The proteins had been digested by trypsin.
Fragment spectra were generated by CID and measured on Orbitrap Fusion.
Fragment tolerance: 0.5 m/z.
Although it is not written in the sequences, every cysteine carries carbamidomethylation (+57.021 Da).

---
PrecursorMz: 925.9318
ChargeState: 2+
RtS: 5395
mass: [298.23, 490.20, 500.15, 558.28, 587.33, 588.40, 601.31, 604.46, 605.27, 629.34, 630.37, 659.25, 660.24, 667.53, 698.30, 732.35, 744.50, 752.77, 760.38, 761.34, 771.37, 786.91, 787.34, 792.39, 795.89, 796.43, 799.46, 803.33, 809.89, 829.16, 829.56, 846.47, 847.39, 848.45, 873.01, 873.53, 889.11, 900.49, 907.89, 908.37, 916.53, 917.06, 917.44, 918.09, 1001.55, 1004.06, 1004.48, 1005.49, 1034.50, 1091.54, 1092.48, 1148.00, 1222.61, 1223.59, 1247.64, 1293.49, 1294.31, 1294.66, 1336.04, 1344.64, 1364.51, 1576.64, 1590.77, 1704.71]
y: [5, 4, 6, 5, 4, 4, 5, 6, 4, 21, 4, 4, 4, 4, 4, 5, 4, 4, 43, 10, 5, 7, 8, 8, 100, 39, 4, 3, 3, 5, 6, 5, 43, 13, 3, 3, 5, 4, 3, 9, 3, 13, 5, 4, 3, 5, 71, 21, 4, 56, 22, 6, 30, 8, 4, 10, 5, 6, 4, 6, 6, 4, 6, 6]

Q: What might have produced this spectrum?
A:
1. FLPEAAMSPDGMNTLEK - 99%

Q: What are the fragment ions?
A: 490.20 [y4] | 558.28 [b5] | 587.33 [y5-NH3] | 601.31 [a6] | 604.46 [y5] | 629.34 [b6] | 630.37 [b6 isotope] | 732.35 [a7] | 760.38 [b7] | 761.34 [b7 isotope] | 786.91 [y15-H2O++] | 792.39 [y7] | 795.89 [y15++] | 847.39 [b8] | 848.45 [b8 isotope] | 916.53 [a9] | 917.06 [precursor-H2O++] | 1004.48 [y9] | 1005.49 [y9 isotope] | 1091.54 [y10] | 1092.48 [y10 isotope] | 1222.61 [y11] | 1223.59 [y11 isotope] | 1247.64 [b12] | 1293.49 [y12] | 1294.31 [y12 isotope] | 1344.64 [b13-NH3] | 1590.77 [y15] | 1704.71 [b16]